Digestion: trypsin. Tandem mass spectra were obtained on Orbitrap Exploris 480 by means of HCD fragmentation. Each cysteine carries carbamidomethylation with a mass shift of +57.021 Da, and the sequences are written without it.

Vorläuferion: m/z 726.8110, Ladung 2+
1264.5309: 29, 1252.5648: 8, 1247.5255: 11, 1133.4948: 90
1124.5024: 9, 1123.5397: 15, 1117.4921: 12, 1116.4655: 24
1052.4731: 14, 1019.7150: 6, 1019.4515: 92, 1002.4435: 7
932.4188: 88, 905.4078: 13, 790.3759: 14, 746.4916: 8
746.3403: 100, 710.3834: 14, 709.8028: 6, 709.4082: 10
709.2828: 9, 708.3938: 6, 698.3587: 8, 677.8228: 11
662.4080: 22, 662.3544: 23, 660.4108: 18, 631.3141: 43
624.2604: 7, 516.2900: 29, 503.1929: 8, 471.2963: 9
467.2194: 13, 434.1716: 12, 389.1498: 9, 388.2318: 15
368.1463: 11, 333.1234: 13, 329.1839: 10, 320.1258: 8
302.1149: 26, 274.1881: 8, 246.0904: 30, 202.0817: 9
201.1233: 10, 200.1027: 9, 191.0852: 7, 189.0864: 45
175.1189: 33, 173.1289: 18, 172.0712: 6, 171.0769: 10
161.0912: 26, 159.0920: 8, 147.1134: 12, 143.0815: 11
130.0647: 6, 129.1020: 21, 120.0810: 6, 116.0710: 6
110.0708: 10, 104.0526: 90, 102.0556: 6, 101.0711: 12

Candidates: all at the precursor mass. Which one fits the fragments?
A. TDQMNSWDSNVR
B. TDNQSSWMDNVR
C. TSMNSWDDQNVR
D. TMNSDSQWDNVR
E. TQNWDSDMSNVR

C = TSMNSWDDQNVR.

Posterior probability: 99%
Assigned peaks: 101.07 (Imm-Q), 104.05 (Imm-M), 159.09 (Imm-W), 161.09 (a(2)), 171.08 (b(2)-H2O), 175.12 (y(1)), 189.09 (b(2)), 202.08 (NS internal), 246.09 (MN internal), 274.19 (y(2)), 302.11 (b(3)-H2O), 320.13 (b(3)), 333.12 (SMN internal), 388.23 (y(3)), 434.17 (b(4)), 503.19 (b(5)-H2O), 516.29 (y(4)), 624.26 (y(10)-NH3++), 631.31 (y(5)), 746.34 (y(6)), 932.42 (y(7)), 1019.45 (y(8)), 1116.47 (y(9)-NH3), 1133.49 (y(9)), 1264.53 (y(10))